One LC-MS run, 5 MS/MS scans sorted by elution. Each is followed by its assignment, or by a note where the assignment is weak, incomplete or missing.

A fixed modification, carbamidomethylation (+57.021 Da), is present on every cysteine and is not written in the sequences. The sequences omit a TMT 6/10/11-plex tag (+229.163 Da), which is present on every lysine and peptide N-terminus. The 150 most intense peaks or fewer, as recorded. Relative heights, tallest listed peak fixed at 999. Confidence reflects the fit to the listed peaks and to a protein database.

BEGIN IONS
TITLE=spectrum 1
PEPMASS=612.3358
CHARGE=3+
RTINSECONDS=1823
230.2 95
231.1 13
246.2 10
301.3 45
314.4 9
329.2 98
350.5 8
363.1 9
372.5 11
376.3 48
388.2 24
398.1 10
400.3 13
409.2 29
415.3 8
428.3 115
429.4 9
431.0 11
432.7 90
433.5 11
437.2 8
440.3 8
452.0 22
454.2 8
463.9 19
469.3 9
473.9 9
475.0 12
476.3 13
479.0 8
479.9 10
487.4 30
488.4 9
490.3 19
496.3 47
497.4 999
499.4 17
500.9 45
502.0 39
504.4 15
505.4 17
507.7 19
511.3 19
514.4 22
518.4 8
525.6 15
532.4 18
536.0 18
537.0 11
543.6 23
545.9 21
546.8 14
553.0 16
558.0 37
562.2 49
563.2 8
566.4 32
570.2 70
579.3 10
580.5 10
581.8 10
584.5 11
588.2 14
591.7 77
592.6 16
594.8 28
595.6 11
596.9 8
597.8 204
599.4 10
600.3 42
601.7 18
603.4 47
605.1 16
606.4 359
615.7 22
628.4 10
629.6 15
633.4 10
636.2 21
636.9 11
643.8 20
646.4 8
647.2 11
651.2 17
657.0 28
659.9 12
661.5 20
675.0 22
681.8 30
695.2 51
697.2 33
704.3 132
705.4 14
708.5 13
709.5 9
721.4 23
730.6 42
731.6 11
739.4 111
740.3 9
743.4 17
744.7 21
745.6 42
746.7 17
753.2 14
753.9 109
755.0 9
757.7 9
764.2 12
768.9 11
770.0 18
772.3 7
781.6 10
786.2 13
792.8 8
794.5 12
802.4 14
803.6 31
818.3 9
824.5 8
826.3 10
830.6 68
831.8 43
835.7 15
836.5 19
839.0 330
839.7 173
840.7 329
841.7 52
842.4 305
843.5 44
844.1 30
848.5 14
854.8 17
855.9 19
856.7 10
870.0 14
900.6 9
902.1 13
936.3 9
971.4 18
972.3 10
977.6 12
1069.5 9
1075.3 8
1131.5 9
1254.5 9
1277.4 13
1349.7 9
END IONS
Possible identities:
  VVPTTDHIDTEK and a sodium ion in place of a proton (+21.982 Da), position not fixed by the fragments, 0.90
Observed mass: 1833.986 Da
Annotated peaks:
* 376.3 = y1
* 704.3 = y10^2
* 753.9 = y11^2
* 329.2 = b1
* 428.3 = b2
* 842.4 = b6
* 487.4 = y2-H2O
* 545.9 = y7-H2O^2
* 721.4 = b11-H2O^2
* 497.4 = y6^2 or a3
* 429.4 = b2 isotope
* 488.4 = y2-H2O isotope
* 843.5 = b6 isotope

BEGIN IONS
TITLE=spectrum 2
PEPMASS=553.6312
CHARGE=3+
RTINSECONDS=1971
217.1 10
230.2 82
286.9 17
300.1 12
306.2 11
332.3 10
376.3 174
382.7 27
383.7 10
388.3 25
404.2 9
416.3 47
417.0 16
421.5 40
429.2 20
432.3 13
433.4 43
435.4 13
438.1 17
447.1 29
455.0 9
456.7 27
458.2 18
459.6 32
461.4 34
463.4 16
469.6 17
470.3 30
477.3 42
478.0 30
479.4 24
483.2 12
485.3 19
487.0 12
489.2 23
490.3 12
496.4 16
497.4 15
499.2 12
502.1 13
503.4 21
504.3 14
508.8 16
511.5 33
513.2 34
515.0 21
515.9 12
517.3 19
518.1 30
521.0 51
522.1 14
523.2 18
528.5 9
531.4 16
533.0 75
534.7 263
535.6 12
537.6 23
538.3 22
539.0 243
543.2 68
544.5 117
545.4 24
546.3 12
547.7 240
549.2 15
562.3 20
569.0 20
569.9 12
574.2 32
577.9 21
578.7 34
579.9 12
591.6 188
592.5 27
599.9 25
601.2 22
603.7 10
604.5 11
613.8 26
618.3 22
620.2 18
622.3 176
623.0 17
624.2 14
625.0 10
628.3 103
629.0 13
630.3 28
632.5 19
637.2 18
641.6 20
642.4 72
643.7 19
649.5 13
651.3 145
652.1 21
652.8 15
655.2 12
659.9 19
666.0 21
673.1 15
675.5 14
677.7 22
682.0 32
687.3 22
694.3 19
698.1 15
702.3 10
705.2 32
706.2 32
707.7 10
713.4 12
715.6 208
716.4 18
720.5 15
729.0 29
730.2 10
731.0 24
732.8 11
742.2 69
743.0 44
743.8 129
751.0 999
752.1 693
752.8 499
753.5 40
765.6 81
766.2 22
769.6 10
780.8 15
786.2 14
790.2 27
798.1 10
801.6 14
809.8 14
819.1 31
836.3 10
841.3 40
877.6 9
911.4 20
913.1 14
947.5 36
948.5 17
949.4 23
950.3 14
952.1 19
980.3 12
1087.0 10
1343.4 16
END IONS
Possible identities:
  GESAMLVENTK with a sodium ion in place of a proton (+21.982 Da); the site is not settled, 0.90
Observed mass: 1657.872 Da
Annotated peaks:
* 376.3 = y1
* 477.3 = y2
* 591.6 = y3
* 421.5 = y5^2
* 478.0 = y6^2
* 622.3 = y9^2
* 416.3 = b2
* 503.4 = b3
* 705.2 = b5
* 642.4 = b10^2
* 388.3 = a2
* 547.7 = parent-H2O^3
* 592.5 = y3 isotope

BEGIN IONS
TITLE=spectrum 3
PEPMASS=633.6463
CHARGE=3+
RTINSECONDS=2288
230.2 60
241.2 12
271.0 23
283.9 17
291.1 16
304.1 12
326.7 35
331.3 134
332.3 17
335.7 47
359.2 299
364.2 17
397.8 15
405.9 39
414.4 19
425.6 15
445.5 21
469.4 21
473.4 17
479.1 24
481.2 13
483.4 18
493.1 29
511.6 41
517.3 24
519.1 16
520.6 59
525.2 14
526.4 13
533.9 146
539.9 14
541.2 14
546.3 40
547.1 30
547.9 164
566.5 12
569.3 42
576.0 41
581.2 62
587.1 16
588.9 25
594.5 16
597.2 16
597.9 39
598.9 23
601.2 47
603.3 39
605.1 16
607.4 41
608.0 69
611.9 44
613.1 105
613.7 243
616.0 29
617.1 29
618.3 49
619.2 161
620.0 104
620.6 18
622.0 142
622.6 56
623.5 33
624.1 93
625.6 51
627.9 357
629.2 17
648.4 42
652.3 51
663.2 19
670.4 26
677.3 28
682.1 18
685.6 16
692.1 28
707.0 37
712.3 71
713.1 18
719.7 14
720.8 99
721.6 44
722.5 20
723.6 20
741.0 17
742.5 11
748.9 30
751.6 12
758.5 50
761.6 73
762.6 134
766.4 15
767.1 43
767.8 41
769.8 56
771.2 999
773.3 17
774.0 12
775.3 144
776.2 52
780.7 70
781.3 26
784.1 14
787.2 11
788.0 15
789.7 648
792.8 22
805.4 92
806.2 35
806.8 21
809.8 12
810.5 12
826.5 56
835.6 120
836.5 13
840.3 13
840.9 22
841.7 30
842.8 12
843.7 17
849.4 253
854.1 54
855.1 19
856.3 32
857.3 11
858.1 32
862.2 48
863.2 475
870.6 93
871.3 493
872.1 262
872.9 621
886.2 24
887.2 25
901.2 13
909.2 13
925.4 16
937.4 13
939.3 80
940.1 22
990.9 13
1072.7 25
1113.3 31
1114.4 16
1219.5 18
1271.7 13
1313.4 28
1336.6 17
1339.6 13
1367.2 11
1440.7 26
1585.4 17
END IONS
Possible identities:
  EPITVSSEQMSHFR, carrying a sodium ion in place of a proton (+21.982 Da) at an undetermined site, 0.90
Observed mass: 1897.917 Da
Annotated peaks:
* 546.3 = y4
* 805.4 = y6
* 771.2 = y13^2
* 359.2 = b1
* 569.3 = b3
* 670.4 = b4
* 547.9 = b8^2
* 611.9 = b9^2
* 1440.7 = b11
* 720.8 = b11^2
* 789.7 = b12^2
* 863.2 = b13^2
* 331.3 = a1
* 627.9 = parent-H2O^3

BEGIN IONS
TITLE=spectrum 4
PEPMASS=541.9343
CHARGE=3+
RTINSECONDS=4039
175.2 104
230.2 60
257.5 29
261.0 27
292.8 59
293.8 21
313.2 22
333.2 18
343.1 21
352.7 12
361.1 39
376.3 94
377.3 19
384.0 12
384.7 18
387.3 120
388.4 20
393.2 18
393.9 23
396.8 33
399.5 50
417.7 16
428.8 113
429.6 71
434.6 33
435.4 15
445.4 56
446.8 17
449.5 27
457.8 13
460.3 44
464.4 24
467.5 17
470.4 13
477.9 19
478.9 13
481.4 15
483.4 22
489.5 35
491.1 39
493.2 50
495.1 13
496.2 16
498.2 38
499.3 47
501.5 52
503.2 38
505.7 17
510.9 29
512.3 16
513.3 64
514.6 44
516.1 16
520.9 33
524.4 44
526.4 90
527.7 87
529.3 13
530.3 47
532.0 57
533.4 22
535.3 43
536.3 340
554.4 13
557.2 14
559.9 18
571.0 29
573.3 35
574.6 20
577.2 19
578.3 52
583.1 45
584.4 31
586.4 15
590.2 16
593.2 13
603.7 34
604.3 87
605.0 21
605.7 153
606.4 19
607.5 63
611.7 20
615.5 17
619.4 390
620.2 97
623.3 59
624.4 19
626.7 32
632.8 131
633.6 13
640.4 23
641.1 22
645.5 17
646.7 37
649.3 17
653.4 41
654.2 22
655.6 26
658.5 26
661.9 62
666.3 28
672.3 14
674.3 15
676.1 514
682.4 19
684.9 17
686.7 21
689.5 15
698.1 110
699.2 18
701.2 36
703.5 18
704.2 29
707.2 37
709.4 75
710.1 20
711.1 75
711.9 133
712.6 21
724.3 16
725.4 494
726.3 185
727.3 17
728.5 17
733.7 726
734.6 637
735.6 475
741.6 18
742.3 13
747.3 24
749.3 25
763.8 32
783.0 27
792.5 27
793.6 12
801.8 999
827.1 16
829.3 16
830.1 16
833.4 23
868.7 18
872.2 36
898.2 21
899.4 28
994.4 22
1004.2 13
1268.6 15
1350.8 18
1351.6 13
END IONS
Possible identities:
  MVSGMYMGELVR and a sodium ion in place of a proton (+21.982 Da), position not fixed by the fragments, 0.90
Observed mass: 1622.781 Da
Annotated peaks:
* 175.2 = y1
* 387.3 = y3
* 445.4 = y7^2
* 510.9 = y8^2
* 632.8 = y11^2
* 460.3 = b2
* 604.3 = b4
* 619.4 = b9^2
* 676.1 = b10^2
* 725.4 = b11^2
* 536.3 = parent-H2O^3
* 388.4 = y3 isotope

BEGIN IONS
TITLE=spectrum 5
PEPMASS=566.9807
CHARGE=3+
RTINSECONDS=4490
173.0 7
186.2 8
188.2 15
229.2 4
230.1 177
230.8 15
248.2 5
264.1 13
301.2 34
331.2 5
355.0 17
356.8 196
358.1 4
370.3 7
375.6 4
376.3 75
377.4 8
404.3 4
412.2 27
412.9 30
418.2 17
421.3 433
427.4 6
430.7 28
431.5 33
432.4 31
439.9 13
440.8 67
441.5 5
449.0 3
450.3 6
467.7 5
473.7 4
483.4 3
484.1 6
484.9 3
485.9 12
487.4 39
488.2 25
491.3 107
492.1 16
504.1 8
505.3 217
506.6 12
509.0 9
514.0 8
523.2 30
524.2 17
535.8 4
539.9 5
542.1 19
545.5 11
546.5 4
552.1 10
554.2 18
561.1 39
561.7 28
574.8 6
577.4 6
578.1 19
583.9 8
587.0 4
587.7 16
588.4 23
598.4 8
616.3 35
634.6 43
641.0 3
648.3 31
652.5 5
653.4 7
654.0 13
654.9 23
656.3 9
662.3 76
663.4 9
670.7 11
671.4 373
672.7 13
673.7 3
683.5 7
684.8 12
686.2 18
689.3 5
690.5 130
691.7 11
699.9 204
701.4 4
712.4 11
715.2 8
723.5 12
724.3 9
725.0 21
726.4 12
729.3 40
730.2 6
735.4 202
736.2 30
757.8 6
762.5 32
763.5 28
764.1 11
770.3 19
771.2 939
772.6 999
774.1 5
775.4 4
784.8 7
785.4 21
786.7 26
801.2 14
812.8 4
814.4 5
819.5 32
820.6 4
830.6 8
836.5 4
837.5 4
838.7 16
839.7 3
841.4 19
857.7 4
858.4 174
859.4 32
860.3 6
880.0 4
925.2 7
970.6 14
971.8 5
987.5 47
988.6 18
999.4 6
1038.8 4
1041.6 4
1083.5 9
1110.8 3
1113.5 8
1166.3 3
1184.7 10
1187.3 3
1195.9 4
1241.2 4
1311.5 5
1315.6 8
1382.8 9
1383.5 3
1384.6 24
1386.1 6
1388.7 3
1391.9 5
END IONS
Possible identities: none found
Observed mass: 1697.920 Da

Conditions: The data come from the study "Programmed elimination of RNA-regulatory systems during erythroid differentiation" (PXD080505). Species in the dataset: Homo sapiens and Mus musculus. Sorted reticulocytes lysed in urea, reduced/alkylated, chloroform-methanol precipitated, Trypsin/LysC digested, TMT labeled, pooled, basic pH reversed-phase fractionated (12 fractions), nanoLC on Accucore C18, Orbitrap Lumos/Ascend with FAIMS in SPS-MS3 mode. Sample details: material: sorted blood reticulocytes; method: TMT multiplexed, SPS-MS3 with FAIMS; fraction: BPRP fraction 12. Digested with trypsin. Note that fragmentation was by CID. Fragments were measured at unit resolution, so match them within 0.5 m/z.